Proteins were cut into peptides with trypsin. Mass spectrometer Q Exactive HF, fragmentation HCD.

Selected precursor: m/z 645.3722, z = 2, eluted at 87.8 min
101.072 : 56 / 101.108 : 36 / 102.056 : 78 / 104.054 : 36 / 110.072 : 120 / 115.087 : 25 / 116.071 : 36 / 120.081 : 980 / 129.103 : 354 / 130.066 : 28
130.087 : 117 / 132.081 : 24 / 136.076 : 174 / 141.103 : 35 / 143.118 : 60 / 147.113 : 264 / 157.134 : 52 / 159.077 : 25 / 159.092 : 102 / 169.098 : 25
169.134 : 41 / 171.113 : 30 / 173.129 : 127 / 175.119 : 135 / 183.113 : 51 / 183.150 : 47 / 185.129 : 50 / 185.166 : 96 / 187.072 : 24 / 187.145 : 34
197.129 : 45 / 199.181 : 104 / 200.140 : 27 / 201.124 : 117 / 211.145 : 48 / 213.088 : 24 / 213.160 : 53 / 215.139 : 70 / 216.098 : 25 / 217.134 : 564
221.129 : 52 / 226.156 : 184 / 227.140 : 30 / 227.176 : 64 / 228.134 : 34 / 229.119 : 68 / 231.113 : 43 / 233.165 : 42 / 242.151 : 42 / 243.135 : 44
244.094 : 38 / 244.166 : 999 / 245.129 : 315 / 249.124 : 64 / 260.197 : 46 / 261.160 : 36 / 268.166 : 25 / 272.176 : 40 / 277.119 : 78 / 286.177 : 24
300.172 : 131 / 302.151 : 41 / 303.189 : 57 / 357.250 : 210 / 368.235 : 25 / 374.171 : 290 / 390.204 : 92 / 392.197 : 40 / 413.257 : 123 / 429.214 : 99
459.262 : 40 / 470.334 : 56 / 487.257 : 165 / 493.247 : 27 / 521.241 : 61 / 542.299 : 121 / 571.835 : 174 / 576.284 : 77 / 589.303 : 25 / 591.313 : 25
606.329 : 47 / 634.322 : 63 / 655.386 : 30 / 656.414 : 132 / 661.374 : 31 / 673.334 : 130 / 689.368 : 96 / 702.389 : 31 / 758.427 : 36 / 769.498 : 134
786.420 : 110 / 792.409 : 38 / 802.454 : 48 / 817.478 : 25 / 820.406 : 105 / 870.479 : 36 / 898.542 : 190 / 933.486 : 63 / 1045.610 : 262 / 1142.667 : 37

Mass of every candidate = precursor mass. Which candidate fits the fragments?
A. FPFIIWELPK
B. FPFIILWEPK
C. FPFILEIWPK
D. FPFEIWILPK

D, i.e. FPFEIWILPK. b and y ions matched in the spectrum: 10 for A, 8 for B, 8 for C and 16 for D.

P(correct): 0.99
Ion assignments: 101.108 is immonium K | 102.056 is immonium E | 120.081 is immonium F | 129.103 is y1-H2O+ | 130.087 is y1-NH3+ | 147.113 is y1+ | 159.092 is immonium W | 183.150 is internal LP-CO | 199.181 is internal IL-CO | 211.145 is internal LP | 215.139 is internal EI-CO | 217.134 is a2+ | 226.156 is y2-H2O+ | 227.140 is y2-NH3+ | 227.176 is internal IL | 243.135 is internal EI | 244.166 is y2+ | 245.129 is b2+ | 249.124 is internal FE-CO | 272.176 is internal IW-CO | 277.119 is internal FE | 300.172 is internal IW | 357.250 is y3+ | 374.171 is internal PFE | 390.204 is internal FEI | 392.197 is b3+ | 413.257 is internal IWI | 429.214 is internal EIW | 470.334 is y4+ | 487.257 is internal PFEI | 493.247 is a4+ | 521.241 is b4+ | 542.299 is internal EIWI | 571.835 is y9++ | 576.284 is internal FEIW | 606.329 is a5+ | 634.322 is b5+ | 656.414 is y5+ | 673.334 is internal PFEIW | 769.498 is y6+ | 786.420 is internal PFEIWI | 792.409 is a6+ | 820.406 is b6+ | 898.542 is y7+ | 933.486 is b7+ | 1045.610 is y8+ | 1142.667 is y9+